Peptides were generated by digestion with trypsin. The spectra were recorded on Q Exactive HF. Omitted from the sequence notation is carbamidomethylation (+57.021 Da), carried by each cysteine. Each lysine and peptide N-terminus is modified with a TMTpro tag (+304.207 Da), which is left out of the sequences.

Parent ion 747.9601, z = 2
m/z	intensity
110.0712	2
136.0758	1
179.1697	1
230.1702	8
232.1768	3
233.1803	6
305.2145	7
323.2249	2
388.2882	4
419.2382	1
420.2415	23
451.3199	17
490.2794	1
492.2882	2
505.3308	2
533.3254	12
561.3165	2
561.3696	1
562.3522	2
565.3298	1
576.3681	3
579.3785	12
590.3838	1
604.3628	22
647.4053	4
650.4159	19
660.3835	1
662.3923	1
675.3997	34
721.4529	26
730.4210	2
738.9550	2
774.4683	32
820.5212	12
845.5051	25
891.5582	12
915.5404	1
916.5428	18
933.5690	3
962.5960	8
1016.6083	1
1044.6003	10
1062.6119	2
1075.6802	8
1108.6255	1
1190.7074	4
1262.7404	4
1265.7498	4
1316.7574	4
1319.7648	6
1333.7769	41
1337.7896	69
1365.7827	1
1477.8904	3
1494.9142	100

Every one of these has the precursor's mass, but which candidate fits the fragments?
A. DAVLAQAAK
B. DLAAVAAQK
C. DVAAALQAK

B. b and y ions matched to peaks: 6 for A, 16 for B and 6 for C.

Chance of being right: 0.99
Fragment assignments: intact tag = 305.21, b1 = 420.24, y1 = 451.32, a2 = 505.33, b2 = 533.33, y2-H2O = 561.37, y2-NH3 = 562.35, a3 = 576.37, y2 = 579.38, b3 = 604.36, a4 = 647.41, y3 = 650.42, b4 = 675.40, y4 = 721.45, prec-H2O 2+ = 738.96, b5 = 774.47, y5 = 820.52, b6 = 845.51, y6 = 891.56, b7 = 916.54, y7 = 962.60, a8 = 1016.61, b8 = 1044.60, y8 = 1075.68, prec = 1494.91